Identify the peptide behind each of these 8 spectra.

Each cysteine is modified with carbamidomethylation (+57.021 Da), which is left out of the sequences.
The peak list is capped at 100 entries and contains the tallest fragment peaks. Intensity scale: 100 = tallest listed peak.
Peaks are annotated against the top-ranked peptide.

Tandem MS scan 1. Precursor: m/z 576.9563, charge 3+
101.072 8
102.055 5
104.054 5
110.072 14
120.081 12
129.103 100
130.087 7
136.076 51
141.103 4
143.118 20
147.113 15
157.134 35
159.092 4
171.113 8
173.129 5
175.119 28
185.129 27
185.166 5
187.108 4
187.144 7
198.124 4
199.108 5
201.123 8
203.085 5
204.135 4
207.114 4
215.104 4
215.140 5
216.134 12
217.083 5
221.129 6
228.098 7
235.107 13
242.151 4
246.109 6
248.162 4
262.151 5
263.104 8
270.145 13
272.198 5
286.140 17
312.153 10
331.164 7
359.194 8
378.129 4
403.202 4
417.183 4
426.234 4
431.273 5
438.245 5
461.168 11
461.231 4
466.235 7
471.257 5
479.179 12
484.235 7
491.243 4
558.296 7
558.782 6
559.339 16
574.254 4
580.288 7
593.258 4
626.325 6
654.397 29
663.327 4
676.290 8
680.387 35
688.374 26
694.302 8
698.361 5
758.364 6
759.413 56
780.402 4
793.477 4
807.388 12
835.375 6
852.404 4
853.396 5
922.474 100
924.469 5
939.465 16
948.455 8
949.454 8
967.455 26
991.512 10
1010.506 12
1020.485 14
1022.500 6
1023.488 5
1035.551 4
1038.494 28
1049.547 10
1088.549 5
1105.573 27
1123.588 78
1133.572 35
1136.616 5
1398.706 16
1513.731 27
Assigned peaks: 175.119 = y1 +R, 431.273 = y3 +QK, 559.339 = y4 +Q, 688.374 = y5 +E, 759.413 = y6 +A, 922.474 = y7 +Y, 1035.551 = y8 +I, 1136.616 = y9 +T, 626.325 = y10++ +D, 1398.706 = y11 +F, 1513.731 = y12 +D, 216.134 = b2 +SK, 331.164 = b3 +D, 593.258 = b5 +FD, 694.302 = b6 +T, 807.388 = b7 +I, 198.124 = b2-H2O, 199.108 = b2-NH3, 676.290 = b6-H2O, 1023.488 = b9-H2O, 378.129 = internal DFD, 479.179 = internal DFDT, 101.072 = imm(Q), 102.055 = imm(E), 120.081 = imm(F), 136.076 = imm(Y)
Potential peptides:
1. SKDFDTIYAEQQKR: near certain
Elemental formula: C75H117N21O26
Error: -0.5 ppm
Intensity explained: 34%
Protein's organism: Trypanosoma brucei

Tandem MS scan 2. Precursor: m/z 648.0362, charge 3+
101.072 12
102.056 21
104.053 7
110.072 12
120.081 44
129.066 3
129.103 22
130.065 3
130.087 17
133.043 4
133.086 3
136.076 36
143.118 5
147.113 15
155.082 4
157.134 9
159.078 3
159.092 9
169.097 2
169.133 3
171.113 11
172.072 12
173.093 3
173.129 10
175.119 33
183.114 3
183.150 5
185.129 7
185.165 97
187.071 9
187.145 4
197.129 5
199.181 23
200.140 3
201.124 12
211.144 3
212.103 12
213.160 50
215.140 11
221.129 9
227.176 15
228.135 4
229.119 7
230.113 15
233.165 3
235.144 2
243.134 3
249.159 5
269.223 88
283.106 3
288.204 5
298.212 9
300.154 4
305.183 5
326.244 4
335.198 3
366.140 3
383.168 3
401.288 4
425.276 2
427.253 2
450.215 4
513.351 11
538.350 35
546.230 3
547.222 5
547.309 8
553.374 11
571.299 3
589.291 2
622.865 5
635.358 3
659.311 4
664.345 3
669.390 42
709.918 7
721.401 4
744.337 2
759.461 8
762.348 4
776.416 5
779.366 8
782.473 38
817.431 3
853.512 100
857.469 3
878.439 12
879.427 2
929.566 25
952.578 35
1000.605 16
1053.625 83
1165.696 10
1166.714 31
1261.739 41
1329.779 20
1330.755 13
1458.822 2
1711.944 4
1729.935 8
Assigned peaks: 175.119 = y1 +R, 288.204 = y2 +I, 401.288 = y3 +I, 538.350 = y4 +H, 669.390 = y5 +M, 335.198 = y5++, 782.473 = y6 +I, 853.512 = y7 +A, 427.253 = y7++, 952.578 = y8 +V, 1053.625 = y9 +T, 1166.714 = y10 +L, 1329.779 = y11 +Y, 1729.935 = y15, 213.160 = b2 +VL, 1711.944 = y15-H2O, 185.165 = a2, 143.118 = internal LG-CO, 157.134 = internal AI-CO, 171.113 = internal LG, 172.072 = internal GN, 173.129 = internal TV-CO, 183.114 = internal TV-H2O, 185.129 = internal AI, 187.145 = internal LT-CO, 197.129 = internal LT-H2O, 199.181 = internal II-CO, 201.124 = internal TV, 212.103 = internal TQ-H2O, 215.140 = internal LT, 227.176 = internal II, 230.113 = internal TQ, 101.072 = imm(Q), 104.053 = imm(M), 110.072 = imm(H), 136.076 = imm(Y)
Potential peptides:
1. VLGNTQYLTVAIMHIIR: near certain
Elemental formula: C88H148N24O23S
Error: -0.1 ppm
Intensity explained: 59%
Protein's organism: Trypanosoma brucei

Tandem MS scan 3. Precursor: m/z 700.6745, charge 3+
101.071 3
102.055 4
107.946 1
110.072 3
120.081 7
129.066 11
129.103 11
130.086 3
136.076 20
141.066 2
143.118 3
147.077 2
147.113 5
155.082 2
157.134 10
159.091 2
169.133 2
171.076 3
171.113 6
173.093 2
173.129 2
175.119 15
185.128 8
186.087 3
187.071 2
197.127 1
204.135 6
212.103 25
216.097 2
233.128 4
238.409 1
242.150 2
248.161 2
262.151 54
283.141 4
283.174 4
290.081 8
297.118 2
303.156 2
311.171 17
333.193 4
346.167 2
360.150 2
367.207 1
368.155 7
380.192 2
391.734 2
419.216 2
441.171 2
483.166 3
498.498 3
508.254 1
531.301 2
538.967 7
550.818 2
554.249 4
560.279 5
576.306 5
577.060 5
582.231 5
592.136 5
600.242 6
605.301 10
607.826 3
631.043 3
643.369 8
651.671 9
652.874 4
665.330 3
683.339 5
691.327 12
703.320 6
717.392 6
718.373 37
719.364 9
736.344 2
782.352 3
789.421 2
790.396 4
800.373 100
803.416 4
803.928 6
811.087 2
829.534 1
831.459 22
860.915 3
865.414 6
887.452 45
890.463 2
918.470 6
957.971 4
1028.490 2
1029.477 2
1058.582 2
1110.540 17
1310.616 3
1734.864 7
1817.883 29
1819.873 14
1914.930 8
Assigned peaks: 175.119 = y1 +R, 531.301 = y5, 691.327 = y6 +C, 346.167 = y6++, 860.915 = y15++, 1817.883 = y16 +P, 1914.930 = y17 +P, 957.971 = y17++, 186.087 = b3 +GGA, 283.141 = b4 +P, 380.192 = b5 +P, 790.396 = b9, 1310.616 = b13, 508.254 = internal PPGQQ, 605.301 = internal PPPGQQ, 101.071 = imm(Q), 136.076 = imm(Y)
Potential peptides:
1. GGAPPPGQQPYYPVCGGNKR: very likely
Elemental formula: C92H138N28O27S
Error: +0.5 ppm
Intensity explained: 17%
Protein's organism: Trypanosoma brucei

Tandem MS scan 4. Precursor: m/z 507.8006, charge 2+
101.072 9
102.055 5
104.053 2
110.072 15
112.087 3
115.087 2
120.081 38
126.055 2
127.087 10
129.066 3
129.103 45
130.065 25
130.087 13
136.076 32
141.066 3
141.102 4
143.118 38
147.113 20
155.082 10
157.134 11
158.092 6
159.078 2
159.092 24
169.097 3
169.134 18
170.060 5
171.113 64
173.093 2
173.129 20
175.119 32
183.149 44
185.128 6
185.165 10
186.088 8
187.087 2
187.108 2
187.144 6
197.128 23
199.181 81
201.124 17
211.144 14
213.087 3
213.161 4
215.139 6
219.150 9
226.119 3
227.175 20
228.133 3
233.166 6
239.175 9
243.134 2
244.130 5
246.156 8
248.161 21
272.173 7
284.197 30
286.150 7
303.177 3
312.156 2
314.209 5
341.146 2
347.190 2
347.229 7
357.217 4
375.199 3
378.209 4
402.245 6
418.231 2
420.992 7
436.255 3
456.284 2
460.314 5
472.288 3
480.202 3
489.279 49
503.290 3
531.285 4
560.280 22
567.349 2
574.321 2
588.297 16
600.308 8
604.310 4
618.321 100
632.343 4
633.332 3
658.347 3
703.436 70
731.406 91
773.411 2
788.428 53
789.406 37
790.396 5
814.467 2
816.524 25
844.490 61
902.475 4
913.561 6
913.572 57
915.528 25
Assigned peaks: 175.119 = y1 +R, 303.177 = y2 +Q, 402.245 = y3 +V, 489.279 = y4 +S, 618.321 = y5 +E, 731.406 = y6 +L, 844.490 = y7 +L, 915.528 = y8 +A, 171.113 = b2 +VA, 284.197 = b3 +L, 158.092 = y1-NH3, 286.150 = y2-NH3, 600.308 = y5-H2O, 143.118 = a2, 101.072 = imm(Q), 102.055 = imm(E), 112.087 = imm(R-NH3)
Potential peptides:
1. VALLESVQR: near certain
Elemental formula: C44H79N13O14
Error: -0.3 ppm
Intensity explained: 35%
Protein's organism: Trypanosoma brucei

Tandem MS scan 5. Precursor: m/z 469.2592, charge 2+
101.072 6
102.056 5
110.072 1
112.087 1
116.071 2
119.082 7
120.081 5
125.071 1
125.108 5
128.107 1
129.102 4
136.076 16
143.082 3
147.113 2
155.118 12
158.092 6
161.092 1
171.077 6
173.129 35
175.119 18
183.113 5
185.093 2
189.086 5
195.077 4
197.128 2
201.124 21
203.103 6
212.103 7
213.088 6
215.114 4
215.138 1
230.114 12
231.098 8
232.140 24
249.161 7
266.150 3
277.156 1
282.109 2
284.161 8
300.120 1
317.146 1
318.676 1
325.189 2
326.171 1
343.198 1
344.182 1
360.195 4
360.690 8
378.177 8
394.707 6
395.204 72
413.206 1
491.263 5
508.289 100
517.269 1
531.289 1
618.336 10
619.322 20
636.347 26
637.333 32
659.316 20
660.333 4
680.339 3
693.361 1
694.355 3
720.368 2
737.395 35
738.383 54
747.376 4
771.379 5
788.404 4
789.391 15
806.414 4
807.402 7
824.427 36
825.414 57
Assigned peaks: 175.119 = y1 +R, 232.140 = y2 +G, 395.204 = y3 +Y, 508.289 = y4 +L, 636.347 = y5 +Q, 318.676 = y5++, 737.395 = y6 +T, 824.427 = y7 +S, 201.124 = b2 +LS, 158.092 = y1-NH3, 215.114 = y2-NH3, 378.177 = y3-NH3, 491.263 = y4-NH3, 619.322 = y5-NH3, 720.368 = y6-NH3, 360.195 = y6-H2O++, 360.690 = y6-NH3++, 806.414 = y7-H2O, 807.402 = y7-NH3, 183.113 = b2-H2O, 284.161 = b3-H2O, 413.206 = b4-NH3, 173.129 = a2, 161.092 = internal ST-CO, 171.077 = internal ST-H2O, 189.086 = internal ST, 212.103 = internal TQ-H2O, 230.114 = internal TQ, 249.161 = internal LY-CO, 277.156 = internal LY, 317.146 = internal STQ, 325.189 = internal TQL-H2O, 343.198 = internal TQL, 101.072 = imm(Q), 112.087 = imm(R-NH3), 136.076 = imm(Y)
Potential peptides:
1. LSTQLYGR: near certain
Elemental formula: C41H68N12O13
Error: +1.0 ppm
Intensity explained: 63%
Protein's organism: Trypanosoma brucei

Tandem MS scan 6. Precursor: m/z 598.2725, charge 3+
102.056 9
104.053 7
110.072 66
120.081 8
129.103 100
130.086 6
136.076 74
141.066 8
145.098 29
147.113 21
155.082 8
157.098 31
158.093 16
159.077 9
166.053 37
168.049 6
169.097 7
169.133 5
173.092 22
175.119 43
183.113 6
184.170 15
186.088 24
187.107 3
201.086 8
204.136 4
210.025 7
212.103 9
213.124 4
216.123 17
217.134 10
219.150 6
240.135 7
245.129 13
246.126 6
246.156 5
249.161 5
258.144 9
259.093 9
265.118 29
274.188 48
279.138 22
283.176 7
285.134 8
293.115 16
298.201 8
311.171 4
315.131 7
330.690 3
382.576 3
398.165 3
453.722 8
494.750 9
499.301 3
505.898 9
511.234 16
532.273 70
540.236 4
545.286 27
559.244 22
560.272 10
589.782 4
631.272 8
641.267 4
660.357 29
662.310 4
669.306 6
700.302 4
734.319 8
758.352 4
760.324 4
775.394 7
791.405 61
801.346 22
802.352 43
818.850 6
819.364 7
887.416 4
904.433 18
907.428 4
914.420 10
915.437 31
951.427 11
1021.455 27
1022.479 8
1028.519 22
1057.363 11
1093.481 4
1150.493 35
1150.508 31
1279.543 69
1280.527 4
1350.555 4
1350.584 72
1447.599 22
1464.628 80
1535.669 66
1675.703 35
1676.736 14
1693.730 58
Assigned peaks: 175.119 = y1 +R, 274.188 = y2 +V, 532.273 = y4 +EE, 660.357 = y5 +K, 330.690 = y5++, 791.405 = y6 +M, 453.722 = y7++ +D, 1021.455 = y8 +D, 511.234 = y8++, 1150.508 = y9 +E, 1279.543 = y10 +E, 1350.584 = y11 +A, 1464.628 = y12 +N, 1535.669 = y13 +A, 818.850 = y14++ +T, 1693.730 = y15 +G, 157.098 = b2 +VG, 258.144 = b3 +T, 631.272 = b12++, 760.324 = b14++ +EE, 158.093 = y1-NH3, 1447.599 = y12-NH3, 1675.703 = y15-H2O, 240.135 = b3-H2O, 311.171 = b4-H2O, 801.346 = b15-NH3++, 129.103 = a2, 141.066 = internal GT-H2O, 145.098 = internal TA-CO, 155.082 = internal TA-H2O, 159.077 = internal GT, 173.092 = internal TA, 186.088 = internal AN, 201.086 = internal AE, 259.093 = internal EE, 315.131 = internal NAE, 102.056 = imm(E), 104.053 = imm(M)
Potential peptides:
1. VGTANAEEDDMKEEVR: near certain
Elemental formula: C71H117N21O31S
Error: +0.6 ppm
Intensity explained: 58%
Protein's organism: Trypanosoma brucei

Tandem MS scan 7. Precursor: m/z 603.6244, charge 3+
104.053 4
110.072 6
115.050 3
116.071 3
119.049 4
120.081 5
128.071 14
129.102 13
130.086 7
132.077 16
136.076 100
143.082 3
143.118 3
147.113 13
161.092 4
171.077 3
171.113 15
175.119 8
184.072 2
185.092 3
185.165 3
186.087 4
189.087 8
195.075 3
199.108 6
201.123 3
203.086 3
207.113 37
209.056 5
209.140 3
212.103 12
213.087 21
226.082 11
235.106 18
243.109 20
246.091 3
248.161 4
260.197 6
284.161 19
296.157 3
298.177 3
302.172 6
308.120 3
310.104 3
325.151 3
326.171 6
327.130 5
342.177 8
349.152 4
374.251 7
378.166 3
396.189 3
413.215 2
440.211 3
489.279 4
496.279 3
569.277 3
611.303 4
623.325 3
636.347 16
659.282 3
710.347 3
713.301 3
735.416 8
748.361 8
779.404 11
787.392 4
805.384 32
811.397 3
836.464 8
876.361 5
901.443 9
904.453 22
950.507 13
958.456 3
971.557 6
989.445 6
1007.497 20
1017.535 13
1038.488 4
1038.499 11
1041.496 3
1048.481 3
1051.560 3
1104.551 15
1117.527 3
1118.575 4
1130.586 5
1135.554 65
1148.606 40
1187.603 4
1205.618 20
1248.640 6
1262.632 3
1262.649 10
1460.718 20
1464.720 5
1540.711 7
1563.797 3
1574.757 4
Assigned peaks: 147.113 = y1 +K, 260.197 = y2 +L, 787.392 = y6, 901.443 = y7 +N, 1038.499 = y8 +H, 1135.554 = y9 +P, 1248.640 = y10 +I, 1460.718 = y12 +PD, 1574.757 = y13 +N, 235.106 = b2 +YA, 349.152 = b3 +N, 129.102 = y1-H2O, 130.086 = y1-NH3, 207.113 = a2, 326.171 = internal PDI, 327.130 = internal NPD, 440.211 = internal NPDI, 713.301 = internal PHNNSY, 110.072 = imm(H), 136.076 = imm(Y)
Potential peptides:
1. YANPDIPHNNSYYLK: near certain
Elemental formula: C83H117N21O25
Error: -0.9 ppm
Intensity explained: 37%
Protein's organism: Trypanosoma brucei

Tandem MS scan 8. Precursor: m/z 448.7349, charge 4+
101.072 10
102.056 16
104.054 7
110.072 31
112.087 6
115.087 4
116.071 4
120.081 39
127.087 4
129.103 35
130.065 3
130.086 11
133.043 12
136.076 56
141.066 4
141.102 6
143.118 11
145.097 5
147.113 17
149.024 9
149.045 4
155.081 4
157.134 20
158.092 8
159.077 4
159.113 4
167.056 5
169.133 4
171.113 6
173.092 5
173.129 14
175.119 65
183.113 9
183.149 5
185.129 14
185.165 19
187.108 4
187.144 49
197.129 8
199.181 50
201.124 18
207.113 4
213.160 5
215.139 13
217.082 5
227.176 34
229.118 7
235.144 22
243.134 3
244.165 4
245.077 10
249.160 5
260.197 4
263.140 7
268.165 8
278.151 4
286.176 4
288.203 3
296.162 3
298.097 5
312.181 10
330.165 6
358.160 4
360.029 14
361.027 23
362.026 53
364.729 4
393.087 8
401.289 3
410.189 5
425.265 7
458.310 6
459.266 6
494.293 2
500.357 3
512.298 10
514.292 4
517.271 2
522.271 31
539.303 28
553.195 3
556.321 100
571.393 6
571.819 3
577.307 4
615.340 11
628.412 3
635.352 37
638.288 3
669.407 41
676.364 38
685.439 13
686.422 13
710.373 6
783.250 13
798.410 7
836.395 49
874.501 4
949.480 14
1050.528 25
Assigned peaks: 175.119 = y1 +R, 312.181 = y2 +H, 425.265 = y3 +I, 539.303 = y4 +N, 676.364 = y5 +H, 836.395 = y6 +C, 949.480 = y7 +L, 1050.528 = y8 +T, 185.129 = b2 +LA, 286.176 = b3 +T, 514.292 = b5 +LD, 158.092 = y1-NH3, 410.189 = y6-NH3++, 268.165 = b3-H2O, 157.134 = a2, 330.165 = internal TLD, 358.160 = internal LDE, 102.056 = imm(E), 110.072 = imm(H), 112.087 = imm(R-NH3), 133.043 = imm(C(cam))
Potential peptides:
1. LATLDEVTLCHNIHR: near certain
Elemental formula: C76H126N24O24S
Error: +0.4 ppm
Intensity explained: 27%
Protein's organism: Trypanosoma brucei

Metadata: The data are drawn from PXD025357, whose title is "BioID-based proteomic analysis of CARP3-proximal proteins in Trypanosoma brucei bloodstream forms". Species: Trypanosoma brucei. The peptides result from digestion with trypsin. The data come from Q Exactive. Charge deconvolution was applied to those fragments whose charge was readable.